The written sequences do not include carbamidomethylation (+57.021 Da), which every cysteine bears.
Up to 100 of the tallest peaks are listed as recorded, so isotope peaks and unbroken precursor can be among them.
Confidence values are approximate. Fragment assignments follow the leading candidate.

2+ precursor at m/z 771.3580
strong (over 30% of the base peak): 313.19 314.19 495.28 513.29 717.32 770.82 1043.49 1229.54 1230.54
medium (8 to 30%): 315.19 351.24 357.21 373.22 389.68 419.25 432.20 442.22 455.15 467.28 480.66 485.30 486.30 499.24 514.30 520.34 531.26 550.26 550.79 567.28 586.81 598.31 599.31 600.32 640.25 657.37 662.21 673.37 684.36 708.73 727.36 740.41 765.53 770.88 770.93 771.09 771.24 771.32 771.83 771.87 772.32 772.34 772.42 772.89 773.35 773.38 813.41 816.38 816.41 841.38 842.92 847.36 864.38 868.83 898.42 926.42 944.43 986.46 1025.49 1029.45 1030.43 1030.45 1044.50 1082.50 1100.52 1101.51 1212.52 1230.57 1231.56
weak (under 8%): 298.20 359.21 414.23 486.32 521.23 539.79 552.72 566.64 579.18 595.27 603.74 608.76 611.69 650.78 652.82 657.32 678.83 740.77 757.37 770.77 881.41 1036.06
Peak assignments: y2 +FF 313.19, y3 +E 442.22, y4 +G 499.24, y5 +V 598.31, y7 +DQ 841.38, y9 +ST 1029.45, b4 357.21, b5 +G 414.23, b6 +V 513.29, b7 +S 600.32, b9 +TD 816.38, b10 +Q 944.43, b11 +V 1043.49, b12 +G 1100.52, b13 +E 1229.54, b6-H2O 495.28, b10-H2O 926.42, b11-H2O 1025.49, b12-H2O 1082.50, b13-NH3 1212.52, a6 485.30, y9 isotope 1030.43, b11 isotope 1044.50, b13 isotope 1230.54
Best candidate: GLGEGVSTDQVGEFF
Probability correct: 99%
Modifications: none
Monoisotopic mass: 1540.7046 Da
Share of listed intensity explained: 41%
Backbone bonds with an ion: 10 of 14
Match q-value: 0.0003
From protein: TATA-binding protein-associated factor 2N (TAF15, Q92804)
Protein positions: 240-254

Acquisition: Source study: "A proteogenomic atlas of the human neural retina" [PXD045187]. The sample was obtained from Homo sapiens. Retina homogenised, reduced/alkylated, in-solution digestion with trypsin, chymotrypsin or LysC+AspN; Evosep One C18 (30 samples/day), timsTOF Pro 2, positive mode dda-PASEF. The sample: material: neural retina; clinical group: healthy (no visual impairment). Proteins were cut into peptides with chymotrypsin. Spectra from timsTOF Pro 2. Low-resolution MS/MS; allow 0.5 m/z on fragment masses.